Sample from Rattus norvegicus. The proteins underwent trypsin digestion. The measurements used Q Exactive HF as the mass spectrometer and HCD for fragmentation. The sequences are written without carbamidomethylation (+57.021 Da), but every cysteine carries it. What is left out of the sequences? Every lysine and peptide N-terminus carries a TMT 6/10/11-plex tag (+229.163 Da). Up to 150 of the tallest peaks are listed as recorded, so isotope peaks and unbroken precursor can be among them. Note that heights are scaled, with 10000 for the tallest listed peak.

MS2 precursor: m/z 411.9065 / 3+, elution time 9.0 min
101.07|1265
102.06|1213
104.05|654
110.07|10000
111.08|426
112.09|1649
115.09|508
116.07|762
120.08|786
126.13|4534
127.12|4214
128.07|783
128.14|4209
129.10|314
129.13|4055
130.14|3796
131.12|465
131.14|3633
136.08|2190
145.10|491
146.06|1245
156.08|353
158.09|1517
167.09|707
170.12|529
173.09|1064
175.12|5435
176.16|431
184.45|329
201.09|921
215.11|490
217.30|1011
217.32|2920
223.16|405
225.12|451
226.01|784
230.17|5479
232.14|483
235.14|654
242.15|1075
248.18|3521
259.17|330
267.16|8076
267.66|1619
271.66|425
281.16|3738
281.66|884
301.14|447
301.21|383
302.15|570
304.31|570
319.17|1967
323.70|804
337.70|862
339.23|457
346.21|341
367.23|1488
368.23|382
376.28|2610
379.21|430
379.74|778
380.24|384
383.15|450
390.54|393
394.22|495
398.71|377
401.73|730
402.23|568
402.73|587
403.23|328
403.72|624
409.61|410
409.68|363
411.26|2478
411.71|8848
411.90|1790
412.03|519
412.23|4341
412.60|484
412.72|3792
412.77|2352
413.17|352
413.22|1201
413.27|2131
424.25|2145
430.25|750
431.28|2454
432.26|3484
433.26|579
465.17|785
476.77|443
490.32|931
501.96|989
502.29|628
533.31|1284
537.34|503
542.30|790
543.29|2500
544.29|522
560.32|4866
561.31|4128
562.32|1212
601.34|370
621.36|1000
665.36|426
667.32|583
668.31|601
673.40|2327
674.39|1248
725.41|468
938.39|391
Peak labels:
101.07	Q immonium
110.07	H immonium
111.08	H immonium 13C
112.09	R-NH3 immonium
126.13	reporter ion
127.12	reporter ion
128.14	reporter ion
129.13	reporter ion
130.14	reporter ion
131.14	reporter ion
158.09	y1-NH3
175.12	y1
215.11	y2-NH3
230.17	intact tag
232.14	y2
242.15	int(LQ)
271.66	y5-H2O 2+
281.16	b3 2+
281.66	b3 2+ 13C
302.15	y3-NH3
319.17	y3
337.70	b4 2+
339.23	a1
367.23	b1
368.23	b1 13C
379.21	int(HLQ)
401.73	b5 2+
402.23	b5 2+ 13C
411.90	precursor 3+
424.25	b2
432.26	y4
433.26	y4 13C
533.31	a3
542.30	y5-H2O
543.29	b3-H2O
560.32	y5
561.31	b3
673.40	y6
674.39	b4
Best candidate: HGHLQISGR
Est. probability: 99%
Mass error: +2.9 ppm
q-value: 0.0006
Measured neutral mass: 1232.698 Da
Order taken from the database: none